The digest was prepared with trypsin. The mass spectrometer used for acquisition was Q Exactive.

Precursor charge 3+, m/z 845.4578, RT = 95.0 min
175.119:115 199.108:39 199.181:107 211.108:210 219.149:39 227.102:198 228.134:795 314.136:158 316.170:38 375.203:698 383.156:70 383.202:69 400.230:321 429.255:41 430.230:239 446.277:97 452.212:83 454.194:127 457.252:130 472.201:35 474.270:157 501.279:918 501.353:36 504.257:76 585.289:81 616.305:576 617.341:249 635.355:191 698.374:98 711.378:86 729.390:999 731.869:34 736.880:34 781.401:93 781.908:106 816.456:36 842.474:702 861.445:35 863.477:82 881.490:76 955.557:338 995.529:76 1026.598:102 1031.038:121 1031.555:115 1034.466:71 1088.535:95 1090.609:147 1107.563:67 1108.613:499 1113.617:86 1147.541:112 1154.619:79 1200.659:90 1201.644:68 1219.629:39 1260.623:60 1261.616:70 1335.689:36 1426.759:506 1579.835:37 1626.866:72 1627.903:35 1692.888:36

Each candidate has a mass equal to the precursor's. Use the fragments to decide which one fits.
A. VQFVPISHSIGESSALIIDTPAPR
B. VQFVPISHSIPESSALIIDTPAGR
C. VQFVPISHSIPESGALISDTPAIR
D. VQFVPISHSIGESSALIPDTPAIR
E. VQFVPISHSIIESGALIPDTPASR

B, which is VQFVPISHSIPESSALIIDTPAGR. The matched b and y ions number 9 for A, 20 for B, 12 for C, 9 for D and 9 for E.

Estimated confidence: 99%
Matched peaks: y1+ at 175.12; int. TP at 199.11; b2-NH3+ at 211.11; int. PE at 227.10; b2+ at 228.13; int. PES at 314.14; b3+ at 375.20; y4-NH3+ at 383.20; y4+ at 400.23; a4+ at 446.28; b4-NH3+ at 457.25; int. PESSA at 472.20; b4+ at 474.27; y5+ at 501.28; int. PESSAL at 585.29; y6+ at 616.31; int. PISHSI at 635.36; b13++ at 711.38; y7+ at 729.39; b15-H2O++ at 781.40; b15-NH3++ at 781.91; y8+ at 842.47; y9+ at 955.56; b9+ at 995.53; y10+ at 1026.60; y20++ at 1031.04; b10-H2O+ at 1090.61; b10+ at 1108.61; y11+ at 1113.62; y12+ at 1200.66; y14+ at 1426.76; y16+ at 1626.87; b16+ at 1692.89